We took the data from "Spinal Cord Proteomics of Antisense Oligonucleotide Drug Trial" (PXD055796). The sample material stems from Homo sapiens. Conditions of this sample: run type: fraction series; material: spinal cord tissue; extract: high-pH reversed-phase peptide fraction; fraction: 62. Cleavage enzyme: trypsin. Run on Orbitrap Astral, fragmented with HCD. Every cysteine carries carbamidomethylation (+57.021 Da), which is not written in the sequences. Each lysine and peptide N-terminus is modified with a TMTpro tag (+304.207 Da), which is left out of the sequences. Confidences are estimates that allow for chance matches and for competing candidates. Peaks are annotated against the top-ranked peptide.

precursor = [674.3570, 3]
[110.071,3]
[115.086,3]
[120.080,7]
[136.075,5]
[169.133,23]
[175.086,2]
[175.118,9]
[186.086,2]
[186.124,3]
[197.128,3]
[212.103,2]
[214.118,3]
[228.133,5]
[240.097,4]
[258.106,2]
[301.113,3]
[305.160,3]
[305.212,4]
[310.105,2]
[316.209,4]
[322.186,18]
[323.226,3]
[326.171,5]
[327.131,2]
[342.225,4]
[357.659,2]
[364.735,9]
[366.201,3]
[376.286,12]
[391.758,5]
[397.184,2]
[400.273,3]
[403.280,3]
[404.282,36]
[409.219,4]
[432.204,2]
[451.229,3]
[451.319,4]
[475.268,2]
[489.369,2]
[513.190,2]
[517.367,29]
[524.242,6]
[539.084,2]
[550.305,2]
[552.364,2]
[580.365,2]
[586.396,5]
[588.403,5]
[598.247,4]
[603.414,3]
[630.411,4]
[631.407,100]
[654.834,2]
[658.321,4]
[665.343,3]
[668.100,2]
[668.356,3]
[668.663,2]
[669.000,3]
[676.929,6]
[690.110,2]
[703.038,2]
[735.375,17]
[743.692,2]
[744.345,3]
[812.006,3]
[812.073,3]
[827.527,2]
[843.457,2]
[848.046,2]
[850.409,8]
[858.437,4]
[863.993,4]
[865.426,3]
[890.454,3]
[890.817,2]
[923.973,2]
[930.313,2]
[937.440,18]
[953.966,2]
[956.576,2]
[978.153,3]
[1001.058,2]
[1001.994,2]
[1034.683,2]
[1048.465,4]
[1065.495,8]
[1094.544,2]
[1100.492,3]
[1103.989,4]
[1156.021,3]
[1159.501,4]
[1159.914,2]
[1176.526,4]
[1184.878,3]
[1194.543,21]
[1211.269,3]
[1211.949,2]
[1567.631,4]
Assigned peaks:
631.407 b(3)+
404.282 b(1)+
517.367 b(2)+
169.133 int. PV-CO
1194.543 y(10)+
937.440 y(8)+
322.186 y(2)+
735.375 y(6)+
376.286 a(1)+
175.118 y(1)+
850.409 y(7)+
1065.495 y(9)+
120.080 imm. F
524.242 y(9)-H2O++
326.171 int. PVE
228.133 int. IN
240.097 int. EQ-H2O
305.212 tag ion
1048.465 y(9)-NH3+
1176.526 y(10)-H2O+
214.118 int. NV
744.345 y(13)-NH3++
197.128 int. PV
603.414 a(3)+
668.356 prec-H2O+++
301.113 int. DAN
305.160 y(2)-NH3+
186.124 int. NV-CO
451.229 y(3)+
489.369 a(2)+
212.103 int. NP
186.086 int. AN
258.106 int. EQ
827.527 b(5)+
550.305 y(4)+
956.576 b(6)+
Likeliest peptide: VINPVEQSDANVEFR
ID confidence: secure, 99%
Mods: only the fixed ones
Calculated monoisotopic mass: 2020.0550 Da
Error: -2.9 ppm
Explained intensity: 66%
Bonds covered: 12 of 14
From protein: Protein prune homolog 2 (PRUNE2, Q8WUY3)